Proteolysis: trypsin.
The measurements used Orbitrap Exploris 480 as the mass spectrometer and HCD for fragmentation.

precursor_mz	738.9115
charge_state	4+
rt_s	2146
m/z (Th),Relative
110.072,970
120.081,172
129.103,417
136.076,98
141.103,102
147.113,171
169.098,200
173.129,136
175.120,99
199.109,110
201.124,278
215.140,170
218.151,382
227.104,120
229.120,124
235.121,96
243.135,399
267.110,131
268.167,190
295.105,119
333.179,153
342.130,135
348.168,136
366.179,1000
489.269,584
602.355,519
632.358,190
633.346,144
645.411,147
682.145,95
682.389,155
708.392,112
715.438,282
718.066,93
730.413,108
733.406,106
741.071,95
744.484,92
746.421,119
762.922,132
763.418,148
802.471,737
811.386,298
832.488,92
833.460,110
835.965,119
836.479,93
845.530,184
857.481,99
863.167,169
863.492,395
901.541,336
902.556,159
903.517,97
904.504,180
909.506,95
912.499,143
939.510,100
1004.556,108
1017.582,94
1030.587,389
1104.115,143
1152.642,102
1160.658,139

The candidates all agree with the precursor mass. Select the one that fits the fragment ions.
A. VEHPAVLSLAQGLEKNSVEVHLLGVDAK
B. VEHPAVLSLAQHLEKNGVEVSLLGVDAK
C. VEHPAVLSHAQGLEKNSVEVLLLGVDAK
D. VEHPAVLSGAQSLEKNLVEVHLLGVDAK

Candidate B, VEHPAVLSLAQHLEKNGVEVSLLGVDAK.

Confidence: secure
Labelled peaks: 366.179 (b3); 110.072 (H immonium); 802.471 (y8); 489.269 (y5); 602.355 (y6); 129.103 (y1-H2O); 243.135 (int. LE); 1030.587 (y10); 218.151 (y2); 901.541 (y9); 715.438 (y7); 201.124 (a2); 169.098 (int. PA); 268.167 (int. PAV); 904.504 (y17^2); 147.113 (y1); 215.140 (int. LE-CO); 863.167 (y25^3); 333.179 (y3); 763.418 (b14^2+i); 633.346 (b6); 912.499 (b17^2); 1104.115 (y21^2); 1160.658 (y22^2); 348.168 (b3-H2O); 762.922 (b14^2); 267.110 (int. EH); 229.120 (b2); 746.421 (b7); 835.965 (y16^2); 833.460 (b8); 141.103 (int. PA-CO); 235.121 (int. HP); 1017.582 (b10)